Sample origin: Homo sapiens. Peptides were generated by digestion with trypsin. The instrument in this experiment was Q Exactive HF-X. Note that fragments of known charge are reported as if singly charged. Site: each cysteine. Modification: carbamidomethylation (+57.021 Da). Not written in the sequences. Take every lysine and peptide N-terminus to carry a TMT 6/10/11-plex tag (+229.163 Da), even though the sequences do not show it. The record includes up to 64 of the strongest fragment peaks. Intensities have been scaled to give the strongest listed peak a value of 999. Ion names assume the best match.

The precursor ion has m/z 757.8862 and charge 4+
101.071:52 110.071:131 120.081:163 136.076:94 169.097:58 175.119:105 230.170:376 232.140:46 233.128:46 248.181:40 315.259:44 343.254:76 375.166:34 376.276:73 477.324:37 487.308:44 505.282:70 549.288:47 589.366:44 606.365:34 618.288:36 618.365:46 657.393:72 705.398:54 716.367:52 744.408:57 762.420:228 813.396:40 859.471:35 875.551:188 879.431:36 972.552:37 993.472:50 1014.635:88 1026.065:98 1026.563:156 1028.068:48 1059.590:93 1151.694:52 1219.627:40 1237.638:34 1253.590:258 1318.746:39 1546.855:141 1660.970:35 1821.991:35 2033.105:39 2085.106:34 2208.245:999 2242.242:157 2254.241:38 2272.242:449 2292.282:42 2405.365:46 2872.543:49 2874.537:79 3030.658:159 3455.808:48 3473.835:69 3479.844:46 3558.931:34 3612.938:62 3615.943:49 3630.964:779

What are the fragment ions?
175.119,y1
232.140,y2
716.367,y6
879.431,y7
993.472,y8
1253.590,y10
505.282,b3
618.365,b4
705.398,b5
762.420,b6
859.471,b7
972.552,b8
1059.590,b9
618.288,y10-H2O 2+
744.408,b6-H2O
101.071,immonium Q
136.076,immonium Y
230.170,cleaved tag

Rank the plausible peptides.
TSSISGPLSPAYTGQVPYNYNQLEGR [very strong, 99%]

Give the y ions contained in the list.
y1, y2, y6, y7, y8 and y10.

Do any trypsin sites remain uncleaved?
Zero.

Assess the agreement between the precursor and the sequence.
That is an error of +0.5 ppm, since the calculated m/z is 757.8858.

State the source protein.
Isoform 2 of Spectrin beta chain, non-erythrocytic 1 (SPTBN1, Q01082-3), residues 6 to 31.